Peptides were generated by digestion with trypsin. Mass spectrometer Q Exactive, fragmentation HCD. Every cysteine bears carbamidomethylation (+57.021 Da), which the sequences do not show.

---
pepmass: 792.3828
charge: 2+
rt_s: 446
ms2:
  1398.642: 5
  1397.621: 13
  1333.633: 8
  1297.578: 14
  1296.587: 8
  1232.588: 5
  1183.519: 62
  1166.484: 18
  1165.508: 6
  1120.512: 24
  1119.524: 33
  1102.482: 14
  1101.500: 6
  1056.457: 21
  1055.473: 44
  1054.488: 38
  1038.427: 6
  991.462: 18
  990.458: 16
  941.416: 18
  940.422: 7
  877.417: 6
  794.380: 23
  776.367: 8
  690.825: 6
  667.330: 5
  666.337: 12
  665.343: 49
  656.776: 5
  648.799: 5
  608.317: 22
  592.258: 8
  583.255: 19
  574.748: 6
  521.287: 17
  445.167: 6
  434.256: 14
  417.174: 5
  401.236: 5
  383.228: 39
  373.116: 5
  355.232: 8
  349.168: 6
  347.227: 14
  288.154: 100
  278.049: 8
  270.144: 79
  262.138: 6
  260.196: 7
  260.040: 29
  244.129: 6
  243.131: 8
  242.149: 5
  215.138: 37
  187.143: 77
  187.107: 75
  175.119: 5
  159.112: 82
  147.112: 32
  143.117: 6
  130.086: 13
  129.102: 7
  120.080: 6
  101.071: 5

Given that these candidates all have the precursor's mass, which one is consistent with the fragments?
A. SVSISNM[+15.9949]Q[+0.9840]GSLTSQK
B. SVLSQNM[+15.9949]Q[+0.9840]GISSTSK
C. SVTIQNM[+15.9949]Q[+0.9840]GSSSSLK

C fits best. Matching b and y ions: 2 for A, 3 for B and 17 for C.

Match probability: 0.99
Peak annotations: y_1 = 147.112 | y_2 = 260.196 | y_3 = 347.227 | y_4 = 434.256 | y_5 = 521.287 | y_6 = 608.317 | y_7 = 665.343 | y_8 = 794.380 | y_9 = 941.416 | y_10 = 1055.473 | y_11 = 1183.519 | y_11(2+) = 592.258 | y_12 = 1296.587 | y_12(2+) = 648.799 | y_13 = 1397.621 | b_2 = 187.107 | b_3 = 288.154 | b_4 = 401.236 | y_1-H2O = 129.102 | y_1-NH3 = 130.086 | y_8-H2O = 776.367 | y_9-CH4SO = 877.417 | y_10-CH4SO = 991.462 | y_10-NH3 = 1038.427 | y_11-CH4SO = 1119.524 | y_11-H2O = 1165.508 | y_11-NH3 = 1166.484 | y_11-H2O(2+) = 583.255 | y_13-NH3(2+) = 690.825 | b_3-H2O = 270.144 | b_4-H2O = 383.228 | a_2 = 159.112 | int. TI-CO = 187.143 | int. TI = 215.138 | int. IQ = 242.149 | imm(Q) = 101.071